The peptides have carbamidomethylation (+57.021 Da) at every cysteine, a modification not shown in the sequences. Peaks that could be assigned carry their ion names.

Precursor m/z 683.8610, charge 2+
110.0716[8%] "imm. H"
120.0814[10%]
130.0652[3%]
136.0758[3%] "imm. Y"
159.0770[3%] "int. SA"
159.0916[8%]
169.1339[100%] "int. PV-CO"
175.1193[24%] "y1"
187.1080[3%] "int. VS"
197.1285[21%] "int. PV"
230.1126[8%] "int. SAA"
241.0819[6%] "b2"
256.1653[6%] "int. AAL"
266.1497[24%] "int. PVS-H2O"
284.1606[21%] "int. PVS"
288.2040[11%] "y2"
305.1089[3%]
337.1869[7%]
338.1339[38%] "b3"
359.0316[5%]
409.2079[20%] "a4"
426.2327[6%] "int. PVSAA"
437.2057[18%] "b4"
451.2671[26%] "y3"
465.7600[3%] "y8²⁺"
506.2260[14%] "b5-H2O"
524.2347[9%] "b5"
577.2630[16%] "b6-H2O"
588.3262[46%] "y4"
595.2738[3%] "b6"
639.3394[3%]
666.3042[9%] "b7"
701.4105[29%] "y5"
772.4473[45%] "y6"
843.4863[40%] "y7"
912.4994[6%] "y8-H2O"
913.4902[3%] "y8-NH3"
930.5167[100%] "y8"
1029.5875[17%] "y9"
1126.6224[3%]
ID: (-17.03)-QEPVSAALHYLR
Conf.: confident, 99%
Calculated mass: 1365.7041 Da
Precursor error: +2.4 ppm
Matched intensity: 94%
Bonds covered: 10 of 11
Observed mass: 1365.707 Da
Residues the ladder does not order: Q1-E2

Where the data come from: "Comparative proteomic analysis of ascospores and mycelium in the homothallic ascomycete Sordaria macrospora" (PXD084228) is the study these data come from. The sample derives from Sordaria macrospora. Sample conditions: genotype: wild type; medium: SWG medium. Enzyme used for proteolysis: trypsin. The peptide ions were fragmented by HCD; the mass spectrometer was Q Exactive HF.